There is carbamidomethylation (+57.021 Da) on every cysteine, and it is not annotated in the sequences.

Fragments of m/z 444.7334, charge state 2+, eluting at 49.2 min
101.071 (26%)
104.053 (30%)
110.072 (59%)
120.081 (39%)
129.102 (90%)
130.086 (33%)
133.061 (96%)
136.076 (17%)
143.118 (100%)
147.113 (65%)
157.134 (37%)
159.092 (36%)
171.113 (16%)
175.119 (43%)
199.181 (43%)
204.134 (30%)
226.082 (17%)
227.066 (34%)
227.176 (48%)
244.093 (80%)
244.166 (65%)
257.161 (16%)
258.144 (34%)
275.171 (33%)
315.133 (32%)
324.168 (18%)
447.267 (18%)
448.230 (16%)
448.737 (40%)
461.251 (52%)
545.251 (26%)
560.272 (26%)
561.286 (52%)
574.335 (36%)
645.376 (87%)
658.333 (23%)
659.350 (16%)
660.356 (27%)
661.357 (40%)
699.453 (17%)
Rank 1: DQALWQK (confidence 0.99)
Formula: C40H61N11O12
Calculated monoisotopic mass: 887.4501 Da
Share of listed intensity explained: 42%
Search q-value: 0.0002
Taxon: Mus musculus
Explained peaks:
imm(Q) 101.071
y1-H2O 129.102
y1-NH3 130.086
y1 147.113
imm(W) 159.092
b2-H2O 226.082
b2-NH3 227.066
b2 244.093
y2-H2O 257.161
y2-NH3 258.144
y2 275.171
b3 315.133
y3 461.251
y4 574.335
y5 645.376

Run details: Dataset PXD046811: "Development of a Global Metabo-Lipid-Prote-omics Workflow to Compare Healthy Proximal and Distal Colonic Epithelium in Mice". The sample derives from Mus musculus. Conditions of this sample: genotype: wild type; health: healthy. Protease for the digest: trypsin. Acquired on Q Exactive HF-X with HCD.